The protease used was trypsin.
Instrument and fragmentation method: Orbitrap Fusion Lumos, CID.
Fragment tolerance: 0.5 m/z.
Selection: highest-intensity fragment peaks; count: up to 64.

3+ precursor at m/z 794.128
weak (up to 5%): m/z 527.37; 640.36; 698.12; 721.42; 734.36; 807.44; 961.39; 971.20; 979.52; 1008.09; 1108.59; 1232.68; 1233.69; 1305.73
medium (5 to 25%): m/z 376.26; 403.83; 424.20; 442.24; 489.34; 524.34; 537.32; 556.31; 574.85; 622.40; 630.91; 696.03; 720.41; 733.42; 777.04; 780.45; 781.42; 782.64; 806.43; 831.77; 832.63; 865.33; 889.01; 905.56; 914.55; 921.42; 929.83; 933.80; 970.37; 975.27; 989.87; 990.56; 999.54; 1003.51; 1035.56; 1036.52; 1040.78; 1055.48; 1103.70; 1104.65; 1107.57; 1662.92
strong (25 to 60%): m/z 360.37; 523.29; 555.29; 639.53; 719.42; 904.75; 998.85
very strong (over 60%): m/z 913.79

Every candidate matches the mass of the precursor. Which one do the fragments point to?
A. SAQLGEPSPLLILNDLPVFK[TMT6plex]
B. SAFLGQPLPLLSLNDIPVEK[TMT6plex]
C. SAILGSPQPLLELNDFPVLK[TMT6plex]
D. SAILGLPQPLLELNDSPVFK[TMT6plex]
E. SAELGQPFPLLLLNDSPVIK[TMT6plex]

SAILGLPQPLLELNDSPVFK[TMT6plex], choice D.

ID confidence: almost certain
Annotation: [(360.37, "y_4^2"), (376.26, "y_1"), (403.83, "y_5^2"), (424.20, "b_5-H2O"), (442.24, "b_5"), (523.29, "y_2"), (524.34, "y_2+i"), (527.37, "a_6"), (537.32, "b_6-H2O"), (555.29, "b_6"), (556.31, "b_6+i"), (574.85, "y_8^2"), (622.40, "y_3"), (639.53, "y_9^2"), (696.03, "y_10^2"), (719.42, "y_4"), (720.41, "y_4+i"), (780.45, "b_8"), (781.42, "b_8+i"), (806.43, "y_5"), (807.44, "y_5+i"), (831.77, "b_16^2"), (865.33, "y_13^2"), (913.79, "y_14^2"), (921.42, "y_6"), (929.83, "b_18^2"), (970.37, "y_15^2"), (990.56, "b_10"), (998.85, "y_16^2"), (1003.51, "b_19^2"), (1035.56, "y_7"), (1055.48, "y_17^2"), (1103.70, "b_11"), (1232.68, "b_12"), (1233.69, "b_12+i")]